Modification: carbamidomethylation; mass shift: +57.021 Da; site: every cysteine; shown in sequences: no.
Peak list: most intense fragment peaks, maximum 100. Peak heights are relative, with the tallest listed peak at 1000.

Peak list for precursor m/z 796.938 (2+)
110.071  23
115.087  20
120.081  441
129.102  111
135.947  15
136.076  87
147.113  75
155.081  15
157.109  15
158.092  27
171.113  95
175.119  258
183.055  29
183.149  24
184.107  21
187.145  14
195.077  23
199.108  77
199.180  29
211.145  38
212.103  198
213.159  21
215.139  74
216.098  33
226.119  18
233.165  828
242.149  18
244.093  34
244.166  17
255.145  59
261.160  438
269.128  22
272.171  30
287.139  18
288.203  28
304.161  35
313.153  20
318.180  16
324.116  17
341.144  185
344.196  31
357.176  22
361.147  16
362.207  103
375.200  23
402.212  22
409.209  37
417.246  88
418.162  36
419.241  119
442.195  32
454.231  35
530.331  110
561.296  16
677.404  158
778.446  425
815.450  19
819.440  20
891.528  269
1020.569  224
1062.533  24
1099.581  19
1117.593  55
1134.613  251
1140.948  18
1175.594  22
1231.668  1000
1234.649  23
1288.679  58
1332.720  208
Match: FITPNELTFLLER, probability 50%; FITPNELTFILER, probability 50%
These differ only by I and L, which have the same mass.
Measured neutral mass: 1591.861 Da
Fragment assignments for the first candidate: y10 (1231.668), a2 (233.165), imm. F (120.081), b2 (261.160), y6 (778.446), y7 (891.528), y1 (175.119), y9 (1134.613), y8 (1020.569), y11 (1332.720), int PN (212.103), int PNE (341.144), y5 (677.404), y4 (530.331), b3 (362.207), int TP-CO (171.113), y3 (417.246), int TP (199.108), int IT (215.139), y9-NH3 (1117.593), int PNEL (454.231), y2 (304.161), int NE (244.093), int NE-CO (216.098), int TPNE (442.195), b3-H2O (344.196), y1-NH3 (158.092), int NEL (357.176), int PN-CO (184.107), int TPN (313.153), y2-NH3 (287.139), y1-H2O (157.109), int IT-CO (187.145)

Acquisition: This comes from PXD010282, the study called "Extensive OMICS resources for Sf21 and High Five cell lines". The study's record names Spodoptera frugiperda and Trichoplusia ni. Conditions of this sample: strain: Sf21; material: cells; extract: tryptic peptides, high pH reversed-phase prefractionated; method: MaxQuant Andromeda peak list, HCD FTMS. Digested with trypsin. The peak lists were processed by MaxQuant, which moves fragments of known charge to their 1+ m/z.